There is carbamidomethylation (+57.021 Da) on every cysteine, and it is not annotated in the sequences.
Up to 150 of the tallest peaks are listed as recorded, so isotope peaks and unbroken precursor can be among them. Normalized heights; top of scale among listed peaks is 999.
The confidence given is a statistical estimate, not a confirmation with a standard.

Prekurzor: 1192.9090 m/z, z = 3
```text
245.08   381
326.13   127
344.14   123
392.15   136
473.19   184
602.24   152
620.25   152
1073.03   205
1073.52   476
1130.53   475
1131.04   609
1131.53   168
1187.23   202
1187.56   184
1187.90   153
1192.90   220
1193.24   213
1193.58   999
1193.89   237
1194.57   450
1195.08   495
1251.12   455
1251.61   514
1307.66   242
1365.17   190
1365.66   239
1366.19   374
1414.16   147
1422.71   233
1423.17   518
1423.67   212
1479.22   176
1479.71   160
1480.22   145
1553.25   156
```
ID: EVDEFLDDIIKDYETYISTIEELRQENTR, 90%
Mods: none | Theoretical neutral mass: 3575.7155 Da | Backbone bonds with an ion: 9 of 28 | From protein: Cell cycle protein GpsB (gpsB, Q8DVL1) | Residues: 27-55 | Protein's organism: Streptococcus mutans | Precursor neutral mass: 3575.705 Da | Order taken from the database: E1-D3, I10-K11, Y13-R29
Fragment assignments:
internal DE: 245.08
b3-H2O+: 326.13
b3+: 344.14
internal DEF: 392.15
b4+: 473.19
b5-H2O+: 602.24
b5+: 620.25
y17++: 1073.03
y17++ 13C: 1073.52
y18++: 1130.53
y18++ 13C: 1131.04
y18++ 13C2: 1131.53
precursor-NH3+++: 1187.23
precursor-NH3+++ 13C: 1187.56
precursor-NH3+++ 13C2: 1187.90
precursor+++: 1192.90
precursor+++ 13C: 1193.24
y20++: 1251.12
y21++: 1307.66
y22++: 1365.17
y23-NH3++: 1414.16
y23++: 1422.71
y24++: 1479.22
y24++ 13C: 1479.71
y24++ 13C2: 1480.22

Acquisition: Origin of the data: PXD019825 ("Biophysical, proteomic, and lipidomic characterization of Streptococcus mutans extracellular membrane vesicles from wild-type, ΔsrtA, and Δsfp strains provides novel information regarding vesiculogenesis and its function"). organism=Streptococcus mutans serotype C. The sample: material: cytoplasmic membrane; medium: Terleckyj defined medium; genotype: sfp deletion. Cleavage enzyme: trypsin. Which instrument? Q Exactive HF.